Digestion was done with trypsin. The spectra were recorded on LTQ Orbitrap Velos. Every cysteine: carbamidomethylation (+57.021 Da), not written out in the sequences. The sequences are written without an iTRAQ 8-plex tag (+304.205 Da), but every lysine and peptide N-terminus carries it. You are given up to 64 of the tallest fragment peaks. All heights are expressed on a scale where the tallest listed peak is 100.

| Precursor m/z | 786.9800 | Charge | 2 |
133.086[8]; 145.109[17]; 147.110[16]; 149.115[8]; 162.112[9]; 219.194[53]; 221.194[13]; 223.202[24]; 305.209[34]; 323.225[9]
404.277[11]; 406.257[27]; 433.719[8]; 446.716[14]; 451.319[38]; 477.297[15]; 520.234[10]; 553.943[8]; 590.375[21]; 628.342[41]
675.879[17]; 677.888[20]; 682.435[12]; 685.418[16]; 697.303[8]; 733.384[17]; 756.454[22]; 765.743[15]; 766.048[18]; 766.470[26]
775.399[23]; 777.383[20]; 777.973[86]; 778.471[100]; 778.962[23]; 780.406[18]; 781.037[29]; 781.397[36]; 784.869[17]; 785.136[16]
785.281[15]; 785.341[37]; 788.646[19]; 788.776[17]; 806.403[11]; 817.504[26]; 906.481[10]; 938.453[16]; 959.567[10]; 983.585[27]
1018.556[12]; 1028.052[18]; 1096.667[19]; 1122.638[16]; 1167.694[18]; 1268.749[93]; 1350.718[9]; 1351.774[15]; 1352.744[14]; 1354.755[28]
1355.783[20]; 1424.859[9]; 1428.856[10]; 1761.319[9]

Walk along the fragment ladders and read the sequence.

Neutral mass 1571.945 Da (precursor m/z 786.9800, 2+).

Reading the y ions from the C-terminus, with water plus a proton (19.018) as the start:
y1 451.319: +432.301 = K(+304.21)
y3 685.418: +234.099 = maybe A + Y, or F + S, or H + P; order not shown
y4 756.454: +71.036 = A
y6 983.585: +227.131 = maybe A + R, or L/I + N, or Q + V; order not shown
y7 1096.667: +113.082 = L/I
y8 1167.694: +71.027 = A
Whole peptide (MH+) minus the last y ion: 405.26 = T with the terminal +304.21

b fragments, read from the N-terminus, starting with one proton (1.007):
b1 406.257: +405.250 = T with the terminal +304.21
b2 477.297: +71.040 = A
b3 590.375: +113.078 = L/I
b5 817.504: +227.129 = maybe A + R, or L/I + N, or Q + V; order not shown
b7 959.567: +142.063 = tentatively A + A
b8 1122.638: +163.071 = Y
From the final b ion to the whole peptide (MH+ minus water): 432.30 = K(+304.21)

Across the two ladders, b 959.567 to the complement of y 685.418: 71.02 = A

Result: TAL[gap 227.129]AAYK, incomplete where a mass is shown. Mass does not tell L from I, so L stands for either.

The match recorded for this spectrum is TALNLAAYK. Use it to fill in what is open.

- NL: calculated 227.127, observed 227.129
Total: 1571.950 Da calculated, 1571.945 Da from the precursor.

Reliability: very high
Ion assignments: 451.319 y1; 685.418 y3; 756.454 y4; 983.585 y6; 1096.667 y7; 1167.694 y8; 406.257 b1; 477.297 b2; 590.375 b3; 817.504 b5; 959.567 b7; 1122.638 b8; 777.973 precursor-H2O++; 778.471 precursor-NH3++; 305.209 intact tag